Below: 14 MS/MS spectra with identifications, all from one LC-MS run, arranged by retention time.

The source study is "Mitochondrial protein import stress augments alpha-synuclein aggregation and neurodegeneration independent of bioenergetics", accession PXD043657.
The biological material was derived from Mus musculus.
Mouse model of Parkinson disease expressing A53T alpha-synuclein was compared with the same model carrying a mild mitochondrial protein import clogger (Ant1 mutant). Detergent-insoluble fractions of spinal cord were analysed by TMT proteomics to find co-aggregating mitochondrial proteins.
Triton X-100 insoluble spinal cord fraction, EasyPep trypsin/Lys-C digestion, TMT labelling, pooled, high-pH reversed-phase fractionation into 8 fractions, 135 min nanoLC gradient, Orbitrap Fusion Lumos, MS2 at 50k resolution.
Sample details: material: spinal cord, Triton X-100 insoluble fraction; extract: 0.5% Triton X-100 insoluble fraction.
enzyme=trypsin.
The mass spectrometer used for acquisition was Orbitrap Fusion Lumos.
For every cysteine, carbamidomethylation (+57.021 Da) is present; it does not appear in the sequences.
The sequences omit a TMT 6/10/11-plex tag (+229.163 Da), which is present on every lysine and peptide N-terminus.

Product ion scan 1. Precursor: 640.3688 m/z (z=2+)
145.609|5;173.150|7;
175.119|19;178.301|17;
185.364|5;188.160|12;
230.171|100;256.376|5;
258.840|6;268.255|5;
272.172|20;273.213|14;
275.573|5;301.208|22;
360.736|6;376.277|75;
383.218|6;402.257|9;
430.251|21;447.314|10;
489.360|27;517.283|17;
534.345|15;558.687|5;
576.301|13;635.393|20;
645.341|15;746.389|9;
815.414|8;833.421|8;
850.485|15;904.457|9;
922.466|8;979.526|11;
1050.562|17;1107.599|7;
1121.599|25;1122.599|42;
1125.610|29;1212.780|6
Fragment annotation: y1 +K 376.277; y2 +A 447.314; y3 +S 534.345; y4 +T 635.393; y6 +SQ 850.485; y7 +E 979.526; b1 +A 301.208; b2 +E 430.251; b3 +S 517.283; b4 +Q 645.341; b5 +T 746.389; b6 +S 833.421; b7 +A 904.457; b6-H2O 815.414; a1 273.213; a2 402.257; tag ion 230.171
Matches: {"AESQTSAK": "99%"}
Modifications: only the fixed ones
Source protein: G protein-regulated inducer of neurite outgrowth 1 (Gprin1, Q3UNH4)
Residues: 626-633
Protein's organism: Mus musculus
Order not fixed by the main ion series: none

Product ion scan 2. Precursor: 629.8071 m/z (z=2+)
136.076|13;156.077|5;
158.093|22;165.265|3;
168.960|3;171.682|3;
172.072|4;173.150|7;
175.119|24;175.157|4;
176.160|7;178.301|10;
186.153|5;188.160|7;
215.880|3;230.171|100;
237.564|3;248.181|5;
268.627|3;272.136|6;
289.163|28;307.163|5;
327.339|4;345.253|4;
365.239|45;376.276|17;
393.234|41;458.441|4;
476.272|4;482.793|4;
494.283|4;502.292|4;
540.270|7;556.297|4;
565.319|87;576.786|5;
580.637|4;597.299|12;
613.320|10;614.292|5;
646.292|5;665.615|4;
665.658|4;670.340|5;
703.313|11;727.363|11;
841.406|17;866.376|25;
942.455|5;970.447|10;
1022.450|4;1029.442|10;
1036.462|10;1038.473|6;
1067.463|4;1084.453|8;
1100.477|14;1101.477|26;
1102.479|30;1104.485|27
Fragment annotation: y1 +R 175.119; y3 +GG 289.163; y7 646.292; y8 +G 703.313; y9 +Y 866.376; b1 +Y 393.234; b2 +Y 556.297; b3 +G 613.320; b4 +G 670.340; b5 +G 727.363; b6 +N 841.406; b7 +E 970.447; y1-NH3 158.093; y3-NH3 272.136; b9-NH3 1067.463; a1 365.239; a7 942.455; internal GGG 172.072; immonium Y 136.076; tag ion 230.171
Matches: {"YYGGGNEGGR": "99%"}
Modifications: only the fixed ones
Source protein: Heterogeneous nuclear ribonucleoprotein L (Hnrnpl, Q8R081)
Residues: 47-56
Protein's organism: Mus musculus
Order not fixed by the main ion series: none

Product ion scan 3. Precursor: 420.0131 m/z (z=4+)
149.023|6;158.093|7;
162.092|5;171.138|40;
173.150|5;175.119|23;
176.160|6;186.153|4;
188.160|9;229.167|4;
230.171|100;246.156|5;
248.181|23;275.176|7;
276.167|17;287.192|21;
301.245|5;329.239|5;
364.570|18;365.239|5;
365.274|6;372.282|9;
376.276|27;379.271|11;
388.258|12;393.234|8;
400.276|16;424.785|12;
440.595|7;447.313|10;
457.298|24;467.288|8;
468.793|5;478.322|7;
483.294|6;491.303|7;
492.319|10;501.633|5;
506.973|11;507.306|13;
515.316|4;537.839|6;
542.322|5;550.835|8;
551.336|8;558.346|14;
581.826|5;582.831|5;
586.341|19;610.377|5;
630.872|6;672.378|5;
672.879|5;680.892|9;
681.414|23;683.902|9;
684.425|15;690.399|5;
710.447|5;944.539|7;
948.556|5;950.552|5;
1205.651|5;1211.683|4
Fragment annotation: y1 +K 376.276; y2 +D 491.303; y2 2+ 246.156; y3 2+ +K 424.785; y5 3+ +SR 364.570; b1 +G 287.192; b2 +L 400.276; b3 +G 457.298; b4 +E 586.341; y5-NH3 2+ 537.839; y7-NH3 2+ 630.872; a2 372.282; a4 558.346; tag ion 230.171
Matches: {"GLGESRKDK": "99%"}
Modifications: only the fixed ones
Source protein: Myelin protein P0 (Mpz, P27573)
Residues: 239-247
Protein's organism: Mus musculus
Order not fixed by the main ion series: S5-R6

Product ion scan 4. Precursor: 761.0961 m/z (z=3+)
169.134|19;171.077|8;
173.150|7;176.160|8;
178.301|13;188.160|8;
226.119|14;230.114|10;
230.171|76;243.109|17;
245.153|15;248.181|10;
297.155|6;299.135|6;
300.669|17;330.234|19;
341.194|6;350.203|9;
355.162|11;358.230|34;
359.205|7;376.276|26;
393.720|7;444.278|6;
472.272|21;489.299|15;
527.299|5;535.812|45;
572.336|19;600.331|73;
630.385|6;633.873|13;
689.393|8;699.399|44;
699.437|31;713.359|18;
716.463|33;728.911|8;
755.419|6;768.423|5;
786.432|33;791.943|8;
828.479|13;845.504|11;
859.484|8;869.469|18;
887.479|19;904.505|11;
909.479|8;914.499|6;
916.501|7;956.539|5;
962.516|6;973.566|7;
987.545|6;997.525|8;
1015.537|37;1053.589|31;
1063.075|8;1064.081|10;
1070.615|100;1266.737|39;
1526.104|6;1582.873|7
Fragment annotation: y1 +K 376.276; y4 +PSR 716.463; y5 +E 845.504; y6 +Q 973.566; y7 +P 1070.615; y7 2+ 535.812; y9 +PV 1266.737; y9 2+ 633.873; y12 +STQ 1582.873; y12 2+ 791.943; b1 +Q 358.230; b2 +N 472.272; b3 +Q 600.331; b4 +V 699.399; b5 +S 786.432; b6 +T 887.479; b7 +Q 1015.537; y4-NH3 699.437; y5-NH3 828.479; y6-NH3 956.539; y7-NH3 1053.589; y7-NH3 2+ 527.299; y10-NH3 2+ 689.393; b5-H2O 768.423; b6-H2O 869.469; b7-H2O 997.525; a1 330.234; a2 444.278; a3 572.336; a6 859.484; a7 987.545; prec-NH3 3+ 755.419; internal QP 226.119; internal TQ 230.114; internal NQ 243.109; internal PSR 341.194; internal PQE 355.162; tag ion 230.171
Matches: {"QNQVSTQPVPQEPSRK": "99%"}
Modifications: only the fixed ones
Source protein: Catenin delta-2 (Ctnnd2, O35927)
Residues: 1159-1174
Protein's organism: Mus musculus
Order not fixed by the main ion series: P8-V9, P13-R15

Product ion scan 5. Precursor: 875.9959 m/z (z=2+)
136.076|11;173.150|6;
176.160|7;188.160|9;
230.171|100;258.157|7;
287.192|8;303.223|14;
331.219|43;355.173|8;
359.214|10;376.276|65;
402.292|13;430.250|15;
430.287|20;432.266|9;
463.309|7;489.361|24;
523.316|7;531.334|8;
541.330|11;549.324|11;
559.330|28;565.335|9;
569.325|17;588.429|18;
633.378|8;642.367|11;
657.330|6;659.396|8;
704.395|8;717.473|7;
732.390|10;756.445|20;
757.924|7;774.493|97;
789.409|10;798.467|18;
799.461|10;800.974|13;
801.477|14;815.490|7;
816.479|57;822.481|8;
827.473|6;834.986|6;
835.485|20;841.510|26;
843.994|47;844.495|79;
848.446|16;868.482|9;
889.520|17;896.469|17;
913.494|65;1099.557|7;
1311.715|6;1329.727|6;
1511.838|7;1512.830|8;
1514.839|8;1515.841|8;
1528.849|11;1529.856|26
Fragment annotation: y1 +K 376.276; y2 +I 489.361; y3 +V 588.429; y4 +E 717.473; y5 +G 774.493; y6 +D 889.520; y7 2+ +R 523.316; b1 +T 331.219; b2 +V 430.287; b3 +E 559.330; b4-CH4SO 642.367; b5-CH4SO 798.467; b6-CH4SO 913.494; b8-CH4SO 1099.557; b10-CH4SO 1311.715; a1 303.223; a2 402.292; a3 531.334; prec-CH4SO 2+ 843.994; tag ion 230.171; prec-CH4SO 2+ isotope 844.495
Matches: {"TVEM[+15.9949]RDGEVIK": "99%"}
Modifications: oxidation on M4
Source protein: Glial fibrillary acidic protein (Gfap, P03995)
Residues: 409-419
Protein's organism: Mus musculus
Order not fixed by the main ion series: none

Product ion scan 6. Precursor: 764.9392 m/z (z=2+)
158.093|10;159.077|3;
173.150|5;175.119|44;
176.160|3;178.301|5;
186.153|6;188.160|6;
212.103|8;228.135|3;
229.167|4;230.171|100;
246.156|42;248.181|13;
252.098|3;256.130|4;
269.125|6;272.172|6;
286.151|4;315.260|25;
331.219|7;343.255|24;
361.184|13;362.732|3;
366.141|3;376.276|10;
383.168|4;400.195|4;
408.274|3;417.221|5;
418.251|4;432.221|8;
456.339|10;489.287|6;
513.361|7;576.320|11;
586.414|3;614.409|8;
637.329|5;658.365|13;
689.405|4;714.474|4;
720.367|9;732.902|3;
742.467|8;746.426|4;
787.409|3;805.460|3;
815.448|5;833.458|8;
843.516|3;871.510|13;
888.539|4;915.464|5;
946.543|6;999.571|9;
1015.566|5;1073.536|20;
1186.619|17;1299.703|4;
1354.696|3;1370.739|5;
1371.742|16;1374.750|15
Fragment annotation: y1 +R 175.119; y3 +NQ 417.221; y5 +QL 658.365; y6 +E 787.409; y7 +Q 915.464; y9 +GT 1073.536; y10 +I 1186.619; b1 +I 343.255; b2 +I 456.339; b3 +G 513.361; b4 +T 614.409; b5 +Q 742.467; b6 +E 871.510; b7 +Q 999.571; y1-NH3 158.093; y2-NH3 286.151; y3-NH3 400.195; a1 315.260; a4 586.414; a5 714.474; a6 843.516; tag ion 230.171
Matches: {"IIGTQEQLNQR": "99%"}
Modifications: only the fixed ones
Source protein: Spectrin beta chain (Sptbn2, Q68FG2)
Residues: 929-939
Protein's organism: Mus musculus
Order not fixed by the main ion series: N9-Q10

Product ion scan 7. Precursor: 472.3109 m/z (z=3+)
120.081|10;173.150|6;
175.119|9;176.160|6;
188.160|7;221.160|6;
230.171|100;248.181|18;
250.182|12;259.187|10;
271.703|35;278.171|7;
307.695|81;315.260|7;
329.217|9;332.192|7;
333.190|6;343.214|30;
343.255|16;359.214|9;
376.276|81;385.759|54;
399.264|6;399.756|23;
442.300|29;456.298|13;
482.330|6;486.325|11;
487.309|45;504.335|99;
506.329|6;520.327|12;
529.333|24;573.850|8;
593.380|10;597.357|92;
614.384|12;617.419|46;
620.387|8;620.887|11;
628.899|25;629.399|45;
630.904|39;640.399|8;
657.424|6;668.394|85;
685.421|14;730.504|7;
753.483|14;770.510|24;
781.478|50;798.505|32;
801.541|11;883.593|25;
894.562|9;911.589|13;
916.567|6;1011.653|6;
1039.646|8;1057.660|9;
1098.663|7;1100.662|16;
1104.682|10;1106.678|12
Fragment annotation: y1 +K 376.276; y2 +Q 504.335; y3 +I 617.419; y4 +L 730.504; y5 +A 801.541; y6 +D 916.567; b1 +I 343.255; b2 2+ +R 250.182; b3 +D 614.384; b3 2+ 307.695; b4 +A 685.421; b4 2+ 343.214; b5 +L 798.505; b5 2+ 399.756; b6 +I 911.589; b6 2+ 456.298; b7 +Q 1039.646; b7 2+ 520.327; y2-H2O 486.325; y2-NH3 487.309; b2-NH3 482.330; b3-NH3 597.357; b4-NH3 668.394; b5-NH3 781.478; b6-NH3 894.562; a1 315.260; a4 657.424; a5 770.510; a6 883.593; a7 1011.653; tag ion 230.171
Matches: {"IRDALIQK": "99%"}
Modifications: only the fixed ones
Source protein: Protein IMPACT (Impact, O55091)
Residues: 109-116
Protein's organism: Mus musculus
Order not fixed by the main ion series: none

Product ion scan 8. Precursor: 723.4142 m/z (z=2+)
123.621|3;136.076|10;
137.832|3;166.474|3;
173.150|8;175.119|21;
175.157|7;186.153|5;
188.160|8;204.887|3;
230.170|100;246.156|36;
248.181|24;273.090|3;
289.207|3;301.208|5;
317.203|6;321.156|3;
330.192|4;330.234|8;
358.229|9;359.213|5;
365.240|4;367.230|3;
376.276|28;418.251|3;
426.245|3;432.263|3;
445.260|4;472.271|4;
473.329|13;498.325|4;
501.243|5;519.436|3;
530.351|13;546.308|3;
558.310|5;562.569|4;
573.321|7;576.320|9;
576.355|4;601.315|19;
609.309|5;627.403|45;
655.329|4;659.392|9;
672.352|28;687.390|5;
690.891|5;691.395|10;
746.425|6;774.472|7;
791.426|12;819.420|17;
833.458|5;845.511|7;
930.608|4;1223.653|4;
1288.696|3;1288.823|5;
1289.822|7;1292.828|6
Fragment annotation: y1 +K 376.276; y2 +P 473.329; y3 +G 530.351; y4 +P 627.403; y5 +F 774.472; y6 +A 845.511; b1 +Q 358.229; b2 +N 472.271; b3 +E 601.315; b4 +A 672.352; b5 +F 819.420; b4-NH3 655.329; a1 330.234; a3 573.321; a5 791.426; tag ion 230.170
Matches: {"QNEAFPGPK": "99%"}
Modifications: only the fixed ones
Source protein: Autophagy-related protein 2 homolog A (Atg2a, Q6P4T0)
Residues: 267-275
Protein's organism: Mus musculus
Order not fixed by the main ion series: none

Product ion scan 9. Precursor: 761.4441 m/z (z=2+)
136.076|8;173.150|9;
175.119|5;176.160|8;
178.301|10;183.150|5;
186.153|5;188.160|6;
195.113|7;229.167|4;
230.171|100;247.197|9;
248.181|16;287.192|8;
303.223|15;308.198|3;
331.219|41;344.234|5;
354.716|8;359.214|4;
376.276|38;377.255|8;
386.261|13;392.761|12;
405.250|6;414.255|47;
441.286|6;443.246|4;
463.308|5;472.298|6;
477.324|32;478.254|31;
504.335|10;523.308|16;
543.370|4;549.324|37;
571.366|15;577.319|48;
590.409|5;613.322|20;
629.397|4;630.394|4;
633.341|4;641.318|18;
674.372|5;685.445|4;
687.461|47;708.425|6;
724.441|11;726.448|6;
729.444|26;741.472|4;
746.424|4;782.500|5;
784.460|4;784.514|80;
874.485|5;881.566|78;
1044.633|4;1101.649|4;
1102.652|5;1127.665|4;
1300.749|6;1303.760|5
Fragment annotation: y1 +K 376.276; y2 +T 477.324; y3 +I 590.409; y4 +P 687.461; y4 2+ 344.234; y5 +P 784.514; y5 2+ 392.761; y6 +P 881.566; y6 2+ 441.286; y7 +Y 1044.633; b1 +T 331.219; b2 +M[+15.9949] 478.254; b3 +Y 641.318; y8-CH4SO 1127.665; b2-CH4SO 414.255; b3-CH4SO 577.319; b4-CH4SO 674.372; a1 303.223; a3 613.322; prec-CH4SO 2+ 729.444; internal PP 195.113; internal PPI 308.198; internal PPPI 405.250; immonium Y 136.076; tag ion 230.171
Matches: {"TM[+15.9949]YPPPITK": "99%"}
Modifications: oxidation on M2
Source protein: Elongator complex protein 1 (Elp1, Q7TT37)
Residues: 796-804
Protein's organism: Mus musculus
Order not fixed by the main ion series: none

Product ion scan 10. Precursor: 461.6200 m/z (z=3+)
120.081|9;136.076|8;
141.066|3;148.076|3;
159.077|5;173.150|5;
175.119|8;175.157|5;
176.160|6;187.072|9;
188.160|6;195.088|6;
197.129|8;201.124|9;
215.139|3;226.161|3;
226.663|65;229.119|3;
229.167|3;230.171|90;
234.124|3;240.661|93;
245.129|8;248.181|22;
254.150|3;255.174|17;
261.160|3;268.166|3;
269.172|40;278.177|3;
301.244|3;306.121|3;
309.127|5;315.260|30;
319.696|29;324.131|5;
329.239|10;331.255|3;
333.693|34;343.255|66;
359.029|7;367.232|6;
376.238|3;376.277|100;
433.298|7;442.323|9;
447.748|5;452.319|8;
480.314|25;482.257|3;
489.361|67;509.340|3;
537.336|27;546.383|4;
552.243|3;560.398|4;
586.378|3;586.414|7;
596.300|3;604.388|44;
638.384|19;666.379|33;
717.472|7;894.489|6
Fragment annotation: y1 +K 376.277; y2 +I 489.361; y3 +D 604.388; y4 +I 717.472; b1 +I 343.255; b2 +H 480.314; b2 2+ 240.661; b3 +G 537.336; b3 2+ 269.172; b4 +E 666.379; b4 2+ 333.693; b6 +ID 894.489; b6 2+ 447.748; y3-H2O 586.378; a1 315.260; a2 452.319; a3 509.340; a4 638.384; internal GE-CO 159.077; internal GE 187.072; internal HG 195.088; internal ID-CO 201.124; internal ID 229.119; internal HGE-H2O 306.121; internal HGE 324.131; tag ion 230.171
Matches: {"IHGEIDIK": "99%"}
Modifications: only the fixed ones
Source protein: Synapsin-1 (Syn1, O88935)
Residues: 135-142
Protein's organism: Mus musculus
Order not fixed by the main ion series: none

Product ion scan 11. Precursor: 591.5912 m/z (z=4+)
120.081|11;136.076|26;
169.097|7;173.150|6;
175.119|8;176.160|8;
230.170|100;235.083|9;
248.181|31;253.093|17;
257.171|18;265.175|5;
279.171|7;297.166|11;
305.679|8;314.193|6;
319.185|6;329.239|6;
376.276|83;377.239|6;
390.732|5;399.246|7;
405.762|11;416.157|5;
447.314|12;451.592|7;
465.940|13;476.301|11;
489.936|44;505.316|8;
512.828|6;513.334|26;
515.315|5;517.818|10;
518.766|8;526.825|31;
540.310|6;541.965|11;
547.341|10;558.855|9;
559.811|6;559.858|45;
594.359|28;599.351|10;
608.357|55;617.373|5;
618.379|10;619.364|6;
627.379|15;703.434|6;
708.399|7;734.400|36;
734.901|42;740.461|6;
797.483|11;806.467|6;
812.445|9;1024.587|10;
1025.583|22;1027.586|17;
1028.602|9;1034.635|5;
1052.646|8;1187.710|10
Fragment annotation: y1 +K 376.276; y2 +H 513.334; y2 2+ 257.171; y3 +N 627.379; y3 2+ 314.193; y4 +L 740.461; y5 +G 797.483; y5 2+ 399.246; b3 2+ +GNR 279.171; b7 2+ 476.301; b8 +T 1052.646; b8 2+ 526.825; b9 2+ +Y 608.357; b10 3+ +H 451.592; b11 2+ +D 734.400; b11 3+ 489.936; b13 2+ +VG 812.445; b13 3+ 541.965; y3-NH3 2+ 305.679; y5-NH3 2+ 390.732; b3-NH3 540.310; b4-NH3 2+ 319.185; b5-NH3 708.399; b8-H2O 1034.635; b8-H2O 2+ 517.818; b9-H2O 2+ 599.351; internal PA 169.097; internal HD 253.093; internal YHD 416.157; immonium Y 136.076; tag ion 230.170; b11 2+ isotope 734.901
Matches: {"GNRPAILTYHDVGLNHK": "99%"}
Modifications: only the fixed ones
Source protein: Protein NDRG4 (Ndrg4, Q8BTG7)
Residues: 28-44
Protein's organism: Mus musculus
Order not fixed by the main ion series: G1-R3, P4-L7

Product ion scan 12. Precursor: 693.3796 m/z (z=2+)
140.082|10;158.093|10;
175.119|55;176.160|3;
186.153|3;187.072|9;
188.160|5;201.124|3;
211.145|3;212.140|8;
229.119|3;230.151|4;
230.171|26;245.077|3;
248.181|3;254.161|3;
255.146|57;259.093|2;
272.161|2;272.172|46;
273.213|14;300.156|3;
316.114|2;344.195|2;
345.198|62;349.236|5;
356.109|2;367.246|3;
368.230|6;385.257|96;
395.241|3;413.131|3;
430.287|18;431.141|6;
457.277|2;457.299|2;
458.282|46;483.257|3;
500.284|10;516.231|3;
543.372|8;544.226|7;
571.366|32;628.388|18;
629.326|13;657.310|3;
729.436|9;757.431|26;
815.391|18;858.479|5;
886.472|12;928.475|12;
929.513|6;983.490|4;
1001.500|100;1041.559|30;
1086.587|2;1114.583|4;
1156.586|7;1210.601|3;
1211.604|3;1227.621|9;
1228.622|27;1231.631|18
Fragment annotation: y1 +R 175.119; y2 +P 272.172; y3 +I 385.257; y4 +D 500.284; y5 +E 629.326; y7 +GE 815.391; y8 +L 928.475; y9 +L 1041.559; b1 +D 345.198; b2 +L 458.282; b3 +L 571.366; b4 +G 628.388; b5 +E 757.431; b6 +E 886.472; b7 +D 1001.500; b8 +I 1114.583; y1-NH3 158.093; y2-H2O 254.161; y2-NH3 255.146; y3-H2O 367.246; y3-NH3 368.230; y4-NH3 483.257; b7-H2O 983.490; a2 430.287; a3 543.372; a5 729.436; a6 858.479; a8 1086.587; internal GE 187.072; internal DI-CO 201.124; internal IP 211.145; internal DI 229.119; internal ED 245.077; internal EE 259.093; internal LGE 300.156; internal GEE 316.114; internal GEED 431.141; tag ion 230.171
Matches: {"DLLGEEDIPR": "99%"}
Modifications: only the fixed ones
Source protein: Disks large homolog 4 (Dlg4, Q62108)
Residues: 300-309
Protein's organism: Mus musculus
Order not fixed by the main ion series: none

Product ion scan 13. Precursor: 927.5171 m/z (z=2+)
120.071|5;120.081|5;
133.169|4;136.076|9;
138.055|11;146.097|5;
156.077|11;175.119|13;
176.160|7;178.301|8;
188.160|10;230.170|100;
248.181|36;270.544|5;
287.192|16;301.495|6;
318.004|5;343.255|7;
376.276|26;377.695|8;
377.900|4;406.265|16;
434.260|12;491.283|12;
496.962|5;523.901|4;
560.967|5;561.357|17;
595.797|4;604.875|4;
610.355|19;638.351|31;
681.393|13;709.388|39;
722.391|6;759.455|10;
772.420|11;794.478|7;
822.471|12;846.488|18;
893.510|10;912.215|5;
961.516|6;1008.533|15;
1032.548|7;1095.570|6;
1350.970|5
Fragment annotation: y1 +K 376.276; y3 +GQ 561.357; y5 +PT 759.455; y6 +S 846.488; y7 +D 961.516; y8 +A 1032.548; b1 +G 287.192; b2 +F 434.260; b3 +G 491.283; b4 +F 638.351; b5 +A 709.388; b6 +I 822.471; b7 +A 893.510; b8 +D 1008.533; b9 +S 1095.570; a2 406.265; a4 610.355; a5 681.393; a6 794.478; immonium F 120.081; tag ion 230.170
Matches: {"GFGFAIADSPTGQK": "99%"}
Modifications: only the fixed ones
Source protein: Membrane-associated guanylate kinase, WW and PDZ domain-containing protein 3 (Magi3, Q9EQJ9)
Residues: 590-603
Protein's organism: Mus musculus
Order not fixed by the main ion series: P10-T11, G12-Q13

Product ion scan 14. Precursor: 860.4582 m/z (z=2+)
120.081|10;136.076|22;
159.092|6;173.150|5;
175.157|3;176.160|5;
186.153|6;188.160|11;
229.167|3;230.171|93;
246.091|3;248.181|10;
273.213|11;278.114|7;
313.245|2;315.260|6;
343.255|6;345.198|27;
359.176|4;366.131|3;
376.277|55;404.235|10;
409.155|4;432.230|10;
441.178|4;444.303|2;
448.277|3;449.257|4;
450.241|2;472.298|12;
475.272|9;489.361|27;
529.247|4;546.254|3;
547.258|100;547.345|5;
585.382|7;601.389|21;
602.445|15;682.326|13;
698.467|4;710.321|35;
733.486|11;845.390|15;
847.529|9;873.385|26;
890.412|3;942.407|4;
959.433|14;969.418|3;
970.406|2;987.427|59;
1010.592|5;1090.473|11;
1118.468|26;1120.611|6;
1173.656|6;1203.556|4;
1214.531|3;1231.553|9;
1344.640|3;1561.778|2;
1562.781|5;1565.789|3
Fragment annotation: y1 +K 376.277; y2 +L 489.361; y3 +L 602.445; y4 +M 733.486; y5 +N 847.529; y6 +Y 1010.592; y7 +Y 1173.656; b1 +D 345.198; b2 +S 432.230; b3 +D 547.258; b4 +Y 710.321; b5 +Y 873.385; b6 +N 987.427; b7 +M 1118.468; b8 +L 1231.553; b9 +L 1344.640; b3-H2O 529.247; b6-H2O 969.418; b6-NH3 970.406; b8-NH3 1214.531; a2 404.235; a4 682.326; a5 845.390; a6 959.433; a7 1090.473; a8 1203.556; internal NM 246.091; internal YN 278.114; internal NML 359.176; internal SDY 366.131; internal YNM 409.155; internal YYN 441.178; immonium Y 136.076; tag ion 230.171
Matches: {"DSDYYNMLLK": "99%"}
Modifications: only the fixed ones
Source protein: AP-2 complex subunit beta (Ap2b1, Q9DBG3)
Residues: 273-282
Protein's organism: Mus musculus
Order not fixed by the main ion series: none
Likely also present: IELLGSYDPQK (2+, m/z 861.00): b2 472.298; b3 585.382; y3 601.389; b4 698.467; b8 1120.611